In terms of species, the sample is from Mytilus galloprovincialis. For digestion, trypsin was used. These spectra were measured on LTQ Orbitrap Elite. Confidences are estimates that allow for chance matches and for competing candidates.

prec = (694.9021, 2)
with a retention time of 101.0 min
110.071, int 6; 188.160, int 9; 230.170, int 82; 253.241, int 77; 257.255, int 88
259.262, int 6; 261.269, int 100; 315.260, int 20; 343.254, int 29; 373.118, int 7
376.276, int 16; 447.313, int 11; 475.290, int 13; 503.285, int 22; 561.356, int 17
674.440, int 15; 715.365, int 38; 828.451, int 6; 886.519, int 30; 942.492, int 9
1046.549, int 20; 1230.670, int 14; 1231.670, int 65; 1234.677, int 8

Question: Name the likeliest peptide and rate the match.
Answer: [TMT6plex]-LC[Carbamidomethyl]PDINAK[TMT6plex] [0.99]

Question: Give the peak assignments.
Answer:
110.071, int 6 none; 188.160, int 9 none; 230.170, int 82 cleaved tag; 253.241, int 77 none; 257.255, int 88 none
259.262, int 6 none; 261.269, int 100 none; 315.260, int 20 a1; 343.254, int 29 b1; 373.118, int 7 int(C[Carbamidomethyl]PD)
376.276, int 16 y1; 447.313, int 11 y2; 475.290, int 13 a2; 503.285, int 22 b2; 561.356, int 17 y3
674.440, int 15 y4; 715.365, int 38 b4; 828.451, int 6 b5; 886.519, int 30 y6; 942.492, int 9 b6
1046.549, int 20 y7; 1230.670, int 14 none; 1231.670, int 65 none; 1234.677, int 8 none

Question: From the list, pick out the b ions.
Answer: b1, b2, b4, b5 and b6.

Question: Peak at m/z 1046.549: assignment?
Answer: m/z 1046.549 is assigned as y7, that is, the last 7 residues (CPDINAK), charge 1+.